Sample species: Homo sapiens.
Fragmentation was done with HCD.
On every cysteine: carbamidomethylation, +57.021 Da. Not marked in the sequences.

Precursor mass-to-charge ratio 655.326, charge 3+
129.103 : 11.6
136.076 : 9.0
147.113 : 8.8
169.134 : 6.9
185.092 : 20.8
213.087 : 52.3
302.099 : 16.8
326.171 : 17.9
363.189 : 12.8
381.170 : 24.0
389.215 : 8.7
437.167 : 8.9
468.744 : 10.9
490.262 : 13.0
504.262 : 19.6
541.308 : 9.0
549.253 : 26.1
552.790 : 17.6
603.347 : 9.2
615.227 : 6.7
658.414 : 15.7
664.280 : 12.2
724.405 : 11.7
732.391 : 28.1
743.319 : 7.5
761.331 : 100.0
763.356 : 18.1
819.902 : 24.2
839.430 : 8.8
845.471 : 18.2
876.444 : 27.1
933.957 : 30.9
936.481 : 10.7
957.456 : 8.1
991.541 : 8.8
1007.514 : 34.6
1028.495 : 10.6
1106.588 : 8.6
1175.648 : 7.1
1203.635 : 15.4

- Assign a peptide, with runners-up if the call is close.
  PDLLERPDAPVPDGESEK (prob. 99%)

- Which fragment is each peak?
  129.103  y1-H2O
147.113  y1
185.092  a2
213.087  b2
302.099  DGE internal
326.171  b3
363.189  y3
381.170  y7++
468.744  b8++
504.262  b9++
549.253  y5
552.790  b10++
615.227  PDGESE internal
664.280  y6
724.405  b6
743.319  y7-H2O
761.331  y7
763.356  y14++
819.902  y15++
876.444  y16++
933.957  y17++
936.481  b8
957.456  y9
1007.514  b9
1028.495  y10
1175.648  a11
1203.635  b11

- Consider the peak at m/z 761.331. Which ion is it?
  For m/z 761.331, the assignment is y7: the last 7 residues (PDGESEK), charge 1+.

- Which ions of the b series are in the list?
  b2, b3, b6, b8, b9, b10 and b11.

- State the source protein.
  WASH complex subunit 3 (WASHC3, Q9Y3C0), residues 163 to 180.

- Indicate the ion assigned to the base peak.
  The ion y7 accounts for m/z 761.331: the last 7 residues (PDGESEK), charge 1+.